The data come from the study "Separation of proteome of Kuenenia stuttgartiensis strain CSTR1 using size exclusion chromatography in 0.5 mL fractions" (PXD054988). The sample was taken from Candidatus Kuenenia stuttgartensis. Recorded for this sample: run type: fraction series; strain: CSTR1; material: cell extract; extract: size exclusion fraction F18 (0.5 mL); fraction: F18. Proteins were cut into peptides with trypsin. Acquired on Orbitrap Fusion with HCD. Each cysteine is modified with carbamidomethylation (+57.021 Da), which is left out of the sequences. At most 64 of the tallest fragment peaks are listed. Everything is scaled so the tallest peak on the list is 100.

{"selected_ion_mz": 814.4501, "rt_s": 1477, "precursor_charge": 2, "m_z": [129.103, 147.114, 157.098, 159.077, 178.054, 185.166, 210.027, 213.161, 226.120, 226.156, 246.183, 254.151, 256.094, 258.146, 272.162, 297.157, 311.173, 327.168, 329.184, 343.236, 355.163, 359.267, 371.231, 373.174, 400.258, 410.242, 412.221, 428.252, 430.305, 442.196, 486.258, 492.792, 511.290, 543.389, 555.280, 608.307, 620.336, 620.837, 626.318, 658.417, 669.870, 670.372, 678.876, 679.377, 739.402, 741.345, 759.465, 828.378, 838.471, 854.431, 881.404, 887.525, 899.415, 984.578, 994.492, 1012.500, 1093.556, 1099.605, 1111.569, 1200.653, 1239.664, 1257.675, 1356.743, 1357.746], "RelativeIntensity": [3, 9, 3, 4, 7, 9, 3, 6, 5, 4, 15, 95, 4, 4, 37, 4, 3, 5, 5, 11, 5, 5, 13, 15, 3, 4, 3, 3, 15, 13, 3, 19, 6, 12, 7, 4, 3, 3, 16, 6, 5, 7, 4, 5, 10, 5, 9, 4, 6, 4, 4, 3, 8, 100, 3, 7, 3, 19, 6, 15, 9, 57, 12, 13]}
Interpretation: GTIVGTDPQTDIAIVK, 99%
Elemental formula: C71H122N18O25
Error: +1.7 ppm
Bonds covered: 14 of 15
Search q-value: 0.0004
From protein: Probable periplasmic serine endoprotease DegP-like (degP, Q1Q2D9)
Location: 171-186
Taxon: Kuenenia stuttgartiensis
Precursor neutral mass: 1626.886 Da
Residues the ladder does not order: G1-T2
Peak annotations: 984.578 [y9+], 254.151 [b3-H2O+], 1257.675 [y12+], 272.162 [b3+], 492.792 [y9++], 1099.605 [y10+], 626.318 [b7-H2O+], 373.174 [internal VGTD], 1200.653 [y11+], 246.183 [y2+], 430.305 [y4+], 442.196 [internal TDPQ], 371.231 [b4+], 1357.746 [y13+ M+1], 543.389 [y5+], 1356.743 [y13+], 343.236 [a4+], 1239.664 [y12-H2O+], 759.465 [y7+], 185.166 [internal IV-CO], 147.114 [y1+], 555.280 [internal PQTDI], 670.372 [y13-H2O++ M+1], 511.290 [b6-H2O+], 658.417 [y6+], 213.161 [internal IV], 359.267 [y3+], 669.870 [y13-H2O++], 226.120 [internal PQ], 679.377 [y13++ M+1], 327.168 [internal PQT], 410.242 [b5-H2O+], 159.077 [b2+], 678.876 [y13++], 258.146 [internal VGT], 887.525 [y8+], 620.837 [y12-H2O++ M+1], 129.103 [y1-H2O+], 157.098 [internal VG], 400.258 [a5+], 620.336 [y12-H2O++], 428.252 [b5+]